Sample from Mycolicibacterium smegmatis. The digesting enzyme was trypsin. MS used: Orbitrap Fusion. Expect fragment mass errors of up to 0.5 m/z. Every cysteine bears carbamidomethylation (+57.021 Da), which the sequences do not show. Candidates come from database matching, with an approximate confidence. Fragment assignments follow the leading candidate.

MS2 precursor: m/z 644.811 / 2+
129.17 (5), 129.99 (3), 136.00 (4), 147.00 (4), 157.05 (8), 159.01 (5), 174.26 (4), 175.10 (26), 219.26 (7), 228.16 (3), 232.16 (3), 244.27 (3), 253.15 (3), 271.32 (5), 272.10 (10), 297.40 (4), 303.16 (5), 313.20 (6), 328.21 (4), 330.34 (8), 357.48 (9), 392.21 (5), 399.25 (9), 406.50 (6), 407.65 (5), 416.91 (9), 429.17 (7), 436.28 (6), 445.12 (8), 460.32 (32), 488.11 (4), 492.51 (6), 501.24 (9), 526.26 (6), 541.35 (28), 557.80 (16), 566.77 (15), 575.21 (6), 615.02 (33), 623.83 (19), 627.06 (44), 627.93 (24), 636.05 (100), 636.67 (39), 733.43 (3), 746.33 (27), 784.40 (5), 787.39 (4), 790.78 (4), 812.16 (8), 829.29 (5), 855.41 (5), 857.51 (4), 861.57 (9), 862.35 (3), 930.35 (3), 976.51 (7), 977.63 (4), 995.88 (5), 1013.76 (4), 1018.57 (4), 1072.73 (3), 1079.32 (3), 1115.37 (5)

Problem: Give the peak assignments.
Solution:
175.10  y1 +R
460.32  y3 +WV
575.21  y4 +D
746.33  y6 +GN
861.57  y7 +D
976.51  y8 +D
566.77  y9^2+ +R
313.20  b2 +RR
829.29  b7
157.05  y1-H2O
526.26  b4-NH3
129.17  a1
557.80  b9^2+ or y9-H2O^2+
636.05  prec-H2O^2+
636.67  prec-NH3^2+
159.01  Imm-W
977.63  y8 M+1

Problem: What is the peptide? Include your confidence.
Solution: RRDDGNDWVR, confident, 99%

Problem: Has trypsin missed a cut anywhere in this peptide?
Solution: 2 (after R1 and R2).

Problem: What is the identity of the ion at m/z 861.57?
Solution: Ion y7 is the peak at m/z 861.57: the last 7 residues (DGNDWVR), charge 1+.

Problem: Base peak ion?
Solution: Ion: prec-H2O^2+. m/z: 636.05. Corresponds to the whole peptide after loss of water.